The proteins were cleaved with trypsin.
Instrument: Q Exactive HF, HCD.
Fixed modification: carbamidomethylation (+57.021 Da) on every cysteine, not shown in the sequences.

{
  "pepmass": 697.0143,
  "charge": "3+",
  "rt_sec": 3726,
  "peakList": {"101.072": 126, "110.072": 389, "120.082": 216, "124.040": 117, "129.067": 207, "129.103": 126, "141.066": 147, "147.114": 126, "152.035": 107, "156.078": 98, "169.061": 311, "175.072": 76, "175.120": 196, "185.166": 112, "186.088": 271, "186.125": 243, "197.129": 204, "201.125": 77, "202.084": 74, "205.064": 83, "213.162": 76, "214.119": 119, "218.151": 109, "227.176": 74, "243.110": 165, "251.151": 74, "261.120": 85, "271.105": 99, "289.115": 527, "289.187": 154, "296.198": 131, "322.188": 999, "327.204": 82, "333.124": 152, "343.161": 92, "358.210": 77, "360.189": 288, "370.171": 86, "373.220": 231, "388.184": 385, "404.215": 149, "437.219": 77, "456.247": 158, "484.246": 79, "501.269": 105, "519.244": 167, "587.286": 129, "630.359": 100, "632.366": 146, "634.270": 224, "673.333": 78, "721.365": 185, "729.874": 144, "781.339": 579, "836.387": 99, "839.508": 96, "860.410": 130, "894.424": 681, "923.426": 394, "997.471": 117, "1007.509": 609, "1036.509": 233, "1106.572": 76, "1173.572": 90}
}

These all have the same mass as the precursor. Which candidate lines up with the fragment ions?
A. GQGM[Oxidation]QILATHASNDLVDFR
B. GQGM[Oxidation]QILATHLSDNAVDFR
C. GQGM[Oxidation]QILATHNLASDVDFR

GQGM[Oxidation]QILATHLSDNAVDFR, option B.

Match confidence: probable
Annotated peaks: 175.120 y1, 322.188 y2, 437.219 y3, 721.365 y6, 836.387 y7, 923.426 y8, 1036.509 y9, 1173.572 y10, 587.286 y10^2, 673.333 y12^2, 729.874 y13^2, 186.088 b2, 243.110 b3, 169.061 b2-17, 333.124 int QGM[Oxidation], 101.072 immonium Q, 110.072 immonium H, 120.082 immonium F